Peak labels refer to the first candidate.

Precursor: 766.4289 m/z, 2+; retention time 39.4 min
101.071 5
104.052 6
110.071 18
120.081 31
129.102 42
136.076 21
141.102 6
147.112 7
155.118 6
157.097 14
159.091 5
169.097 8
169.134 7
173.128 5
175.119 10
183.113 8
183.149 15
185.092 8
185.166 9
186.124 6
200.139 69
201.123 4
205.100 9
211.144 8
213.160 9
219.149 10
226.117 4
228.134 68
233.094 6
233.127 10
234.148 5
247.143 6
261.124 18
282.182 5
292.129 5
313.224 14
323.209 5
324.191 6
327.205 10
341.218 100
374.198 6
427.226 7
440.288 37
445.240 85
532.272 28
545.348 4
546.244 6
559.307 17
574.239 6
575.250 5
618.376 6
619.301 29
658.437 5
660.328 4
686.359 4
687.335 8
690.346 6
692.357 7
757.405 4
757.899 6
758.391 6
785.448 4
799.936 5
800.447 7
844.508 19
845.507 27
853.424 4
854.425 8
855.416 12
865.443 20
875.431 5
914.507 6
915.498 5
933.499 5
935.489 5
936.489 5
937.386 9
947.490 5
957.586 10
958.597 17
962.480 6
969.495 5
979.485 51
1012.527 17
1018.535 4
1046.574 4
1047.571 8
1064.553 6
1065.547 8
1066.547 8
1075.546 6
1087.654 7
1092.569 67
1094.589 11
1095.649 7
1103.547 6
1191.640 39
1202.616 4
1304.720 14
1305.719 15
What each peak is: 147.112 y1 +K; 445.240 y5; 532.272 y6 +S; 619.301 y7 +S; 865.443 y9 +VF; 979.485 y10 +N; 1092.569 y11 +I; 1191.640 y12 +V; 1304.720 y13 +L; 228.134 b2 +NL; 341.218 b3 +L; 440.288 b4 +V; 129.102 y1-H2O; 186.124 y2-H2O; 427.226 y5-H2O; 1075.546 y11-NH3; 323.209 b3-H2O; 324.191 b3-NH3; 200.139 a2; 313.224 a3; 157.097 internal SP-CO; 185.092 internal SP; 185.166 internal LV-CO; 213.160 internal LV; 219.149 internal VF-CO; 247.143 internal VF; 327.205 internal VIN; 120.081 imm(F); 1305.719 y13+i
Best match: NLLVINVFSSPGSGK - 99%
Bond coverage: 9 of 14 | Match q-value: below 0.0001 | Protein match: Hydrogenase accessory protein HypB (Amuc_1398, B2UKU9) | Measured neutral mass: 1530.843 Da | Order not fixed by the main ion series: N1-L2, V7-F8, P11-G14

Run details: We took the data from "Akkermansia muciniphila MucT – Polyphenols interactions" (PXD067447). Species: Akkermansia muciniphila ATCC BAA-835. Sample conditions: strain: MucT (ATCC BAA-835); material: cells; medium: basal medium; treatment: vehicle control; time: 21 h. The protease used was trypsin. Mass spectrometer Orbitrap Exploris 480, fragmentation HCD.